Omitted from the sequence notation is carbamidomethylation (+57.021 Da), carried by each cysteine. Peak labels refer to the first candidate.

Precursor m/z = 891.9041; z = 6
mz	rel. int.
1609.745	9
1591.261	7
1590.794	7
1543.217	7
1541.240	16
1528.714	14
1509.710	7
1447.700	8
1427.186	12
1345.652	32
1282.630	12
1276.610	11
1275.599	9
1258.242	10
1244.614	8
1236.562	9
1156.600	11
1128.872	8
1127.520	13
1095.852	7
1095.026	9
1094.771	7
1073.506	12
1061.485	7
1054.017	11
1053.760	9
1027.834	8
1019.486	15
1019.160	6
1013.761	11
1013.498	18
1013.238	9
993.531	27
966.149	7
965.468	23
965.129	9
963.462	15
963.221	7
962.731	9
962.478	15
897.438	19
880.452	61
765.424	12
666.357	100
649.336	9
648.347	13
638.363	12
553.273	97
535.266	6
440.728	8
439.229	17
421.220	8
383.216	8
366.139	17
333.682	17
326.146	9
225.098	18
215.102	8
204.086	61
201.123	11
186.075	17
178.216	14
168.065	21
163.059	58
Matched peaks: none made
Call: no peptide assigned
Observed mass: 5345.381 Da

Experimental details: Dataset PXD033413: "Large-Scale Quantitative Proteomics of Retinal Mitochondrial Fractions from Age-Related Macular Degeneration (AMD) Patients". Species of origin: Homo sapiens. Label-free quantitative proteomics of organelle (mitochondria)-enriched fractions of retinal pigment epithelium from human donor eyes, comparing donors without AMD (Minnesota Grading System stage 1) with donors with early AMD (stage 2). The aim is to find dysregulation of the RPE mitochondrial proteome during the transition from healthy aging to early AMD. Sample details: material: retinal pigment epithelium, organelle-enriched fraction; clinical group: early AMD (Minnesota Grading System stage 2). Protease for the digest: trypsin. The mass spectrometer was Orbitrap Fusion Lumos.